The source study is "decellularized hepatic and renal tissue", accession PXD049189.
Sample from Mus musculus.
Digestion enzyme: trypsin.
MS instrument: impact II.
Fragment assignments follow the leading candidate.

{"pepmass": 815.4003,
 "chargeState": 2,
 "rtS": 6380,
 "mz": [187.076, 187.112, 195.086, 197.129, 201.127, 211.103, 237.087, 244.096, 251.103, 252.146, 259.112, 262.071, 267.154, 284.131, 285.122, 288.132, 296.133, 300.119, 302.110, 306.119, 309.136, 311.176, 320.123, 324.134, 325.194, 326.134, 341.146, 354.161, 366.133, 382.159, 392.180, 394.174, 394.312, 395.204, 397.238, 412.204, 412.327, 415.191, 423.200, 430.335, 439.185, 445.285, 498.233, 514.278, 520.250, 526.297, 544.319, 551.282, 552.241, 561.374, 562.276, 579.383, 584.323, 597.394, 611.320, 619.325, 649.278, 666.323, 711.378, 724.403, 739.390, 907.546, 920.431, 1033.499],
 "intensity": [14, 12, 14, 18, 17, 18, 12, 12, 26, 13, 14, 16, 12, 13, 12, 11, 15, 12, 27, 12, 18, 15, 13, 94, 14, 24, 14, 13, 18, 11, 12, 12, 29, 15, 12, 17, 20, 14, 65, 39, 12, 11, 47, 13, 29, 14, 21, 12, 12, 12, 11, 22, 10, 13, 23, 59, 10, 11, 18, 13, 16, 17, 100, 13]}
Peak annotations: b2 +GH = 195.086 | b3 +E = 324.134 | b4 +V = 423.200 | b5 +P = 520.250 | b6 +V = 619.325 | b8 +WD = 920.431 | b9 +I = 1033.499 | y3-NH3 = 366.133 | b3-H2O = 306.119 | a3 = 296.133 | a4 = 395.204 | internal-PVWD = 498.233 | internal-PVWDI = 611.320 | internal-PVWDIL = 724.403
Peptide call: GHEVPVWDILTSNY - confident
Modifications: none; Elemental formula: C75H108N18O23; Calculated monoisotopic mass: 1628.7835 Da; Precursor mass error: +1.6 ppm; Explained intensity: 40%; Protein: Epiplakin (Eppk1, Q8R0W0); Taxon: Mus musculus; Neutral mass: 1628.786 Da; Termini: one end was not made by the enzyme; Order not shown by the fragments: G1-H2, W7-D8, L10-Y14